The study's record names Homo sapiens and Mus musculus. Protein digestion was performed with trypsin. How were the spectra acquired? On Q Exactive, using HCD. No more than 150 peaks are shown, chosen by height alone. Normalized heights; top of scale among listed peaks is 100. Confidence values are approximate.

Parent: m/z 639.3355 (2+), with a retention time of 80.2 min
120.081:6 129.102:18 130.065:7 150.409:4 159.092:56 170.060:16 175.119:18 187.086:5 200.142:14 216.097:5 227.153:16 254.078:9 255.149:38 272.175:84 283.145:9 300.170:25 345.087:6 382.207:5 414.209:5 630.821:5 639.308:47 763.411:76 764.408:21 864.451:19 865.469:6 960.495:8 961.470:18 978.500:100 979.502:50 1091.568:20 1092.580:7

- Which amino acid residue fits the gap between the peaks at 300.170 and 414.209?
  Taking the difference yields 114.039, in agreement with asparagine (N), residue mass 114.043.

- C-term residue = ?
  Arginine [R].

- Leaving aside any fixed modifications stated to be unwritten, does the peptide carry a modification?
  None.

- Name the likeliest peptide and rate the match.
  - WLNTPNTYLR [confident]

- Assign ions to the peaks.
  175.119 [y1 +R] | 763.411 [y6] | 382.207 [y6(2+)] | 864.451 [y7 +T] | 978.500 [y8 +N] | 1091.568 [y9 +L] | 300.170 [b2 +WL] | 414.209 [b3 +N] | 960.495 [y8-H2O] | 961.470 [y8-NH3] | 272.175 [a2] | 630.821 [p-NH3(2+)] | 216.097 [internal-NT] | 159.092 [immonium W] | 764.408 [y6 iso1] | 979.502 [y8 iso1] | 1092.580 [y9 iso1]